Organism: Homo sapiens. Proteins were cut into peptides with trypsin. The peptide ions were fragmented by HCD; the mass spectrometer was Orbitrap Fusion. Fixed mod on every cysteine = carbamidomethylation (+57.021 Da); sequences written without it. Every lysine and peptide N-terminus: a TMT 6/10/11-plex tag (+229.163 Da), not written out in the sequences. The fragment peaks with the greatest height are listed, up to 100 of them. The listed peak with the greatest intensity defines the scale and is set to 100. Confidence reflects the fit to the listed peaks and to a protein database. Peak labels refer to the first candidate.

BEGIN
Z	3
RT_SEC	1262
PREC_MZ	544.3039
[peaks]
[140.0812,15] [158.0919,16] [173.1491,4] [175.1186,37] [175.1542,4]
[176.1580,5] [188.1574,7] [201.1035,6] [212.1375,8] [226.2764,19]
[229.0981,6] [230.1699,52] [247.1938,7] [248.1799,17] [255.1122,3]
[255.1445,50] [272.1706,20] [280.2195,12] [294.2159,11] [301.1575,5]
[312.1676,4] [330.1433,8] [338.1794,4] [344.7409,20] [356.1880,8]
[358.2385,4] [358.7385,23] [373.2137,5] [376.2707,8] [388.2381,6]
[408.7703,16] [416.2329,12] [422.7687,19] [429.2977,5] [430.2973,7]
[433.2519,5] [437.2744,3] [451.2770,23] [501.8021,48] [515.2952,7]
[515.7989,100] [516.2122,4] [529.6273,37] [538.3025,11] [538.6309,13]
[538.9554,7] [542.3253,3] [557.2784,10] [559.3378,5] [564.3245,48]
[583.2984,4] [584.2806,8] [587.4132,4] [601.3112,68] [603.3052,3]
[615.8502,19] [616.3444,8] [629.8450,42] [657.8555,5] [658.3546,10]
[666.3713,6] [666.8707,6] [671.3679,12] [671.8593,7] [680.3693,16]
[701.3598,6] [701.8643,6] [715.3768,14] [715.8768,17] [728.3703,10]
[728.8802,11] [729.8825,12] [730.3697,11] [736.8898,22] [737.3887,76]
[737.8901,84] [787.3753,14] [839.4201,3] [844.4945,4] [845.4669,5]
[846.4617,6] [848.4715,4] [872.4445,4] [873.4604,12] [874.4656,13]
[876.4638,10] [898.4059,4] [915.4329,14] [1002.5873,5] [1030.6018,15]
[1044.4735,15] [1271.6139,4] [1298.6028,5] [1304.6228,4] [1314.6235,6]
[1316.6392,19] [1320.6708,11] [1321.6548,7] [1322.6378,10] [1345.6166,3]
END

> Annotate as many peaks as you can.
y1 +R (175.1186) | y2 +P (272.1706) | y5 +PMT (601.3112) | y5 2+ (301.1575) | y7 +GE (787.3753) | y8 +Q (915.4329) | y9 +E (1044.4735) | b1 2+ +K (294.2159) | b2 2+ +E (358.7385) | b3 2+ +Q (422.7687) | b4 2+ +G (451.2770) | b5 2+ +E (515.7989) | b6 2+ +P (564.3245) | b7 2+ +M (629.8450) | b8 2+ +T (680.3693) | y1-NH3 (158.0919) | y2-NH3 (255.1445) | y3-NH3 (356.1880) | y5-H2O (583.2984) | y5-NH3 (584.2806) | y8-NH3 (898.4059) | b8-H2O 2+ (671.3679) | b8-NH3 2+ (671.8593) | prec-H2O 3+ (538.3025) | prec-NH3 3+ (538.6309) | int(PM-CO) (201.1035) | int(PM) (229.0981) | whole tag (230.1699)

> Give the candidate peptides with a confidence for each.
* KEQGEPMTPR | confident

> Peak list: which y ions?
y1, y2, y5, y7, y8 and y9.